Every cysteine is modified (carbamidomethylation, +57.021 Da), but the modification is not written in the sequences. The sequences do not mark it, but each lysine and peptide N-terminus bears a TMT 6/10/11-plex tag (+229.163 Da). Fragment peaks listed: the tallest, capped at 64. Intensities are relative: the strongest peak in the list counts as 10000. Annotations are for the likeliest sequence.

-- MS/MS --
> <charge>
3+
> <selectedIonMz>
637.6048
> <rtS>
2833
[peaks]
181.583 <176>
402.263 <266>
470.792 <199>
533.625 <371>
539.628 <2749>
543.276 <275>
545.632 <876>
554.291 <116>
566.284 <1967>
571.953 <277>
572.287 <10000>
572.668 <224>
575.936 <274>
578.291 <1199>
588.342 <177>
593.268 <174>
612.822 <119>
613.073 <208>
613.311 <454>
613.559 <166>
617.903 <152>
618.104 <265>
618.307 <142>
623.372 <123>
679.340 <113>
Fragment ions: b(3)-H3PO4²⁺ = 402.263; b(4)-H3PO4²⁺ = 470.792; b(5)-H3PO4²⁺ = 554.291; b(7)-H3PO4²⁺ = 679.340
Candidate: KFS(+79.97)HS(+79.97)YSRNS(+79.97) (45%); alternatively KFS(+79.97)HS(+79.97)YS(+79.97)RNS (25%); alternatively KFS(+79.97)HSYS(+79.97)RNS(+79.97) (10%)
Protein: Uncharacterized protein (PF3D7_1305900, Q8IEQ6) | Measured neutral mass: 1909.793 Da

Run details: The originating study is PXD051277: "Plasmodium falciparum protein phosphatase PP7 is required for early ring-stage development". Sample species: Plasmodium falciparum 3D7. Experimental condition: strain: 3D7 DiCre PP7-HA:loxP; material: schizonts (saponin-lysed parasite pellet); medium: RPMI 1640 with Albumax II in human erythrocytes; extract: SMOAC phosphopeptide enrichment, basic reversed-phase fractionation; tmt channels: vehicle (DMSO) vs rapamycin-induced PP7 disruption, 5 each; fraction: fraction 4. Peptides were produced with trypsin as the protease. Instrument = Orbitrap Eclipse; fragmentation = CID.